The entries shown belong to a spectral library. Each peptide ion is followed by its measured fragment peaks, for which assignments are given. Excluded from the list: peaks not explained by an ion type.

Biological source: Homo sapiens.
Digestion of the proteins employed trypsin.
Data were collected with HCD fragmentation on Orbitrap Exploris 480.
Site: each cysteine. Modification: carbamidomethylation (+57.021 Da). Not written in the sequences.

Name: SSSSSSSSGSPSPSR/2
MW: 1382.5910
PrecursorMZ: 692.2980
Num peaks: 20
147.076 28 a2
157.060 29 b2-H2O
175.071 48 b2
175.119 15 y1
244.092 52 b3-H2O
331.123 30 b4-H2O
342.176 9 y3-NH3
359.203 27 y3
418.157 14 b5-H2O
543.284 86 y5
630.319 23 y6
687.336 67 y7
774.368 65 y8
843.397 15 y9-H2O
861.399 83 y9
930.430 11 y10-H2O
948.434 100 y10
1035.458 58 y11
1122.502 34 y12
1209.535 17 y13
Probability correct: 0.99